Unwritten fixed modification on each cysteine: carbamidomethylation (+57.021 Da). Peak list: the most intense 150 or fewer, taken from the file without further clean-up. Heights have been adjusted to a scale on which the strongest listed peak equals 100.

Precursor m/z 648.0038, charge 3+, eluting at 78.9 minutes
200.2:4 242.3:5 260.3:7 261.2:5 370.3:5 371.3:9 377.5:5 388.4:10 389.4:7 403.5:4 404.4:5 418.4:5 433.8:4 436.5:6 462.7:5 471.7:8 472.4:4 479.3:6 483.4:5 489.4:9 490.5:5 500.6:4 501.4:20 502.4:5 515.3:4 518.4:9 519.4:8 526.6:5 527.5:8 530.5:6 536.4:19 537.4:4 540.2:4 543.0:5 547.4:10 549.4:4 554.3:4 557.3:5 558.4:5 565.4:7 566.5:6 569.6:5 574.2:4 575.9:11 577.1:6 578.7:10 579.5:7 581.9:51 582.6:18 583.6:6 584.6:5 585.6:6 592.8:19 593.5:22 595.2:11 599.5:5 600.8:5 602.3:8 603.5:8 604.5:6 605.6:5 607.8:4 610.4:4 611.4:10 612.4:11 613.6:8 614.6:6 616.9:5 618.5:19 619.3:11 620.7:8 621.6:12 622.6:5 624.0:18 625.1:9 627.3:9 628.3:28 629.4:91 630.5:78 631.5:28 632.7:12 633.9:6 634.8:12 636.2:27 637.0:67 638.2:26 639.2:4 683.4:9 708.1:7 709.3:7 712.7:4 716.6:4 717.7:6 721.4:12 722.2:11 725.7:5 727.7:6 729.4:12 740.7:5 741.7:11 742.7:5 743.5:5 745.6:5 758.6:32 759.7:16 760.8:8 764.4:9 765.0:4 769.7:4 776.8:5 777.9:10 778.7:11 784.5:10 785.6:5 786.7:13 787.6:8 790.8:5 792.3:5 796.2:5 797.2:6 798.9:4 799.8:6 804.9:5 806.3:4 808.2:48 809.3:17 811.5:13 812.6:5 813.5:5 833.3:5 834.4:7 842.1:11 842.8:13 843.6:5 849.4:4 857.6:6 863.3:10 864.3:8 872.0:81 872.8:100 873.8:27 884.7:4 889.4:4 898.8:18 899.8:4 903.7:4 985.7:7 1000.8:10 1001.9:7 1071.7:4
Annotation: b2 (200.2), y2 (260.3), y3 (388.4), y4 (501.4), y4 M+1 (502.4), b9-H2O 2+ (527.5), b9 2+ or b5-H2O (536.4), b5 (554.3), y14 3+ (581.9), b10 2+ (592.8), y5-H2O (612.4), b6 (683.4), b12 2+ (721.4), y6 (758.6), b13 2+ (777.9), y13 2+ (808.2), b7 (811.5), b7 M+1 (812.6), b14 2+ (842.1), y14 2+ (872.0), b15 2+ (898.8), y8 (1000.8), y8 M+1 (1001.9), b9 (1071.7)
Peptide call: AQKD[Dehydrated]EEKMEIQEIQLK
Probability correct: 0.65
Alternative assignments: AQKDEE[Dehydrated]KMEIQEIQLK [0.10]; AQKDE[Dehydrated]EKMEIQEIQLK [0.10]
Source protein: Tropomyosin alpha-1 chain (TPM1, P09493); Neutral mass: 1940.990 Da

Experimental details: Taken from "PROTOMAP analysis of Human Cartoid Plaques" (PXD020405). The sample derives from Homo sapiens. Recorded for this sample: material: carotid atherosclerotic plaque tissue; clinical group: carotid atherosclerosis; method: SDS-PAGE in-gel tryptic digest, label-free LC-MS/MS; fraction: gel band 14. Proteolysis: trypsin. Fragmentation used: CID. The fragment scans are low resolution (about ±0.5 m/z).